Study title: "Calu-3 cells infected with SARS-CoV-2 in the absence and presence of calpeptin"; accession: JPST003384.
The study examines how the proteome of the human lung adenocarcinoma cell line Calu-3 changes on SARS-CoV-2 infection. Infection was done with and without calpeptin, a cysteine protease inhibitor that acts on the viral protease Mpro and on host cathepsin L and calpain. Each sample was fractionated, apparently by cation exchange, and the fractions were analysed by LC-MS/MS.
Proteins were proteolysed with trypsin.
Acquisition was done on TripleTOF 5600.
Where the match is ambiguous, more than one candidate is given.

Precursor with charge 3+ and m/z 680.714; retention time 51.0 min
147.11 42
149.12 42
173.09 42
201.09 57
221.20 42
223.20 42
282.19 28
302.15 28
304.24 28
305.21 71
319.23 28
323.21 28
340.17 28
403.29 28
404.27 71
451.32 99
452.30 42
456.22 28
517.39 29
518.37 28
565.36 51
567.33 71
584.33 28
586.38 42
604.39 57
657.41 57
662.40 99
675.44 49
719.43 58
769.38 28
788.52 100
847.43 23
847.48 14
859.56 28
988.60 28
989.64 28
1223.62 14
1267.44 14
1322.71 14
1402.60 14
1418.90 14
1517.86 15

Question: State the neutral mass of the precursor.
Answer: Computed: 2039.120 Da. Method: (m/z − 1.00728) × 3.

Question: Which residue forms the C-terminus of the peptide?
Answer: Lysine, symbol K.

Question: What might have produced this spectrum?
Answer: (+304.21)-VISALAEMDSGPNK(+304.21)
Probability: 99%

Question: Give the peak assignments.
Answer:
mz,ion
201.09,int. AE
305.21,cleaved tag
404.27,b1
451.32,y1
565.36,y2
586.38,b3-18
604.39,b3
662.40,y3
675.44,b4
719.43,y4
788.52,b5
859.56,b6
988.60,b7

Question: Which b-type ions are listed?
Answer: b1, b3, b4, b5, b6 and b7.